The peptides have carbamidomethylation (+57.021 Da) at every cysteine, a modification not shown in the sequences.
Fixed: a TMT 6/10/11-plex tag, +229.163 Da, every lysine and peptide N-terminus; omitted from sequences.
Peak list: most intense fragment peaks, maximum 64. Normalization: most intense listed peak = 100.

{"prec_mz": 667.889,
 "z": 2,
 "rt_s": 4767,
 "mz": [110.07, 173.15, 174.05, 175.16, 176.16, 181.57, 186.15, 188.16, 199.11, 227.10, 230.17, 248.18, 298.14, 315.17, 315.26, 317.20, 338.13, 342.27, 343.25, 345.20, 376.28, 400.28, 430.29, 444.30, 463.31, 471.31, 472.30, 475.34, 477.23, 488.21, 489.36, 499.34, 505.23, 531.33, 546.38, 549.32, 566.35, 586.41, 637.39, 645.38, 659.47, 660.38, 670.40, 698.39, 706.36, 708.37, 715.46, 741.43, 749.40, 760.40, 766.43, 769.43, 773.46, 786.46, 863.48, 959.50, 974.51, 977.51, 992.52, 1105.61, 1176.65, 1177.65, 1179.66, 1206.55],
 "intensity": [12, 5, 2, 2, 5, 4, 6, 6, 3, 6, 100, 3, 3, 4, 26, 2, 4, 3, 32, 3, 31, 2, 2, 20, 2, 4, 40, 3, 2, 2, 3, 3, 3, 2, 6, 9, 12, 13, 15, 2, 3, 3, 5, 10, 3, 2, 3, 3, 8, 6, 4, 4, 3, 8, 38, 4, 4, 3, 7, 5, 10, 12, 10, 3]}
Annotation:
internal EP-CO: 199.11
internal EP: 227.10
cleaved tag: 230.17
internal PEA: 298.14
a1: 315.26
b1: 343.25
y1: 376.28
a2: 444.30
b2: 472.30
internal PEAW(+3.99): 488.21
y2-NH3: 549.32
y2: 566.35
y3: 637.39
a4: 670.40
b4: 698.39
a5: 741.43
y4-NH3: 749.40
y4: 766.43
b5: 769.43
y5: 863.48
b6: 959.50
y6-H2O: 974.51
y6: 992.52
Leading candidate: LEPEAW(+3.99)K
Probability correct: 0.90
Other candidates: -
Theoretical neutral mass: 1333.7647 Da; Backbone bonds with an ion: 6 of 6; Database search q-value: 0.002; Protein match: Phosphatidylinositol transfer protein alpha isoform (Pitpna, P53810); Position in protein: 129-135; Species: Mus musculus; Neutral mass: 1333.763 Da; Order not shown by the fragments: none

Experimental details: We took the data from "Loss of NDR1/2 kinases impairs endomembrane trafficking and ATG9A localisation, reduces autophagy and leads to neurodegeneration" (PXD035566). Organism(s): Mus musculus. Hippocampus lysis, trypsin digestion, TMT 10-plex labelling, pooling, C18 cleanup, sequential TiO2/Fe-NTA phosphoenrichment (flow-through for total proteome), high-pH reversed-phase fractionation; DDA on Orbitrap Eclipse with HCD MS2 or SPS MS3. Conditions of this sample: strain: C57BL/6J background; material: hippocampus; time: postnatal day 20; extract: total proteome (phospho-enrichment flow-through), high-pH reversed-phase fraction; tmt mix: 5 control and 5 Ndr1/2 double knockout hippocampi; fraction: high-pH fraction 4. Digestion enzyme: trypsin. Data were collected with HCD fragmentation on Orbitrap Eclipse.